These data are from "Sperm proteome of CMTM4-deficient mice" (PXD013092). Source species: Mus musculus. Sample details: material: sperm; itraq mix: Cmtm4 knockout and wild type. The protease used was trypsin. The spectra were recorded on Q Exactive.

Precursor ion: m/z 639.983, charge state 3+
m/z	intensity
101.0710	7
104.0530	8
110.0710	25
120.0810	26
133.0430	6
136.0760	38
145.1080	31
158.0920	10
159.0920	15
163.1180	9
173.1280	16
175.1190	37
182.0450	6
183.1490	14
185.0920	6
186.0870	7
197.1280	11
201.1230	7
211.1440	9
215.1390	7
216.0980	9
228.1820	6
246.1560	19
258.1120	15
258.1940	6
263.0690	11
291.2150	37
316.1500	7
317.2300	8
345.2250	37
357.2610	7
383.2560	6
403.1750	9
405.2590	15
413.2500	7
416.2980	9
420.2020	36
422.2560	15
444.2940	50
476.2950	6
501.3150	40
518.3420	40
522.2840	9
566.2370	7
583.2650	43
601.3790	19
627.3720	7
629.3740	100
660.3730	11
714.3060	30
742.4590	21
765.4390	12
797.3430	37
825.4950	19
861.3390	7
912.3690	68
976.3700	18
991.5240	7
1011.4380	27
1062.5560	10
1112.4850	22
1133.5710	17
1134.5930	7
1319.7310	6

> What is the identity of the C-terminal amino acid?
Arginine, i.e. R.

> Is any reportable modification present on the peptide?
Yes, the peptide carries an iTRAQ 4-plex tag on the N-terminus and oxidation on M10.

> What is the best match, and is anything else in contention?
(itraq4)-TVVGQITVDM(ox)MYGGMR
How sure: near certain

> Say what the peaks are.
101.0710 is Q immonium; 104.0530 is M immonium; 136.0760 is Y immonium; 145.1080 is tag ion; 158.0920 is y1-NH3; 173.1280 is internal TV-CO; 175.1190 is y1; 186.0870 is internal GQ; 197.1280 is internal IT-H2O; 201.1230 is internal TV; 215.1390 is internal IT; 246.1560 is b1; 263.0690 is internal DM(ox); 316.1500 is internal TVD; 317.2300 is a2; 345.2250 is b2; 403.1750 is y4-NH3; 416.2980 is a3; 420.2020 is y4; 444.2940 is b3; 501.3150 is b4; 566.2370 is y5-NH3; 583.2650 is y5; 601.3790 is a5; 629.3740 is b5; 714.3060 is y6; 742.4590 is b6; 797.3430 is y7-CH4SO; 825.4950 is b7-H2O; 861.3390 is y7; 912.3690 is y8-CH4SO; 976.3700 is y8; 1011.4380 is y9-CH4SO; 1112.4850 is y10-CH4SO

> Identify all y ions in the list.
y1, y4, y5, y6, y7 and y8.

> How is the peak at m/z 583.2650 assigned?
The annotation at m/z 583.2650 is y5, which stands for the last 5 residues (YGGMR), charge 1+.

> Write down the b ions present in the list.
b1, b2, b3, b4, b5 and b6.